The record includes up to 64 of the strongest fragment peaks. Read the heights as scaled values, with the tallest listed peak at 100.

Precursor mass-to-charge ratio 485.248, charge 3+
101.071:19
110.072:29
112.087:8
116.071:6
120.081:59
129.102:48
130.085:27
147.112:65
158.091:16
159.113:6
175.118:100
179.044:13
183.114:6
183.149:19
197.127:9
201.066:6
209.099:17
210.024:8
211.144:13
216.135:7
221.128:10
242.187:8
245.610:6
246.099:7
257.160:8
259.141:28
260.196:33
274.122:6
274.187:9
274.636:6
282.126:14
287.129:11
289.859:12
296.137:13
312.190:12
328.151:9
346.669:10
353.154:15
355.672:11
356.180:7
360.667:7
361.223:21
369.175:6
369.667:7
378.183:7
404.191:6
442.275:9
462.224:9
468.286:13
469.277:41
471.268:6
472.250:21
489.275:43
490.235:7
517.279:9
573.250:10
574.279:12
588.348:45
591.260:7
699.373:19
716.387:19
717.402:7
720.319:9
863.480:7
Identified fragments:
101.071  imm(Q)
110.072  imm(H)
112.087  imm(R-NH3)
120.081  imm(F)
158.091  y1-NH3
175.118  y1
245.610  b5²⁺
257.160  y2-NH3
274.187  y2
287.129  b6-H2O²⁺
296.137  b6²⁺
353.154  b4
360.667  b7-H2O²⁺
361.223  y3
369.667  b7²⁺
471.268  y4-H2O
472.250  y4-NH3
489.275  y4
573.250  b6-H2O
588.348  y5
591.260  b6
699.373  y6-NH3
720.319  b7-H2O
863.480  y7
What it could be:
* GSHAHTFQVQSVR: near certain, 99%
Mods: none
Calculated mass: 1452.7222 Da
Bond coverage: 9 of 12
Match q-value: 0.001
Protein: Beta-crystallin A4 (Cryba4, Q9JJV0)
Protein's organism: Mus musculus
Specificity: one end was not made by the enzyme
Order taken from the database: G1-A4

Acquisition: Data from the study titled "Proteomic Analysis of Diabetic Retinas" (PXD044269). The sample originates from Mus musculus. Recorded for this sample: strain: C57BL/6J; material: retina; extract: global proteome (no glycan enrichment). Proteins were subjected to digestion with trypsin. The instrument was LTQ Orbitrap Velos, and the fragmentation method was HCD.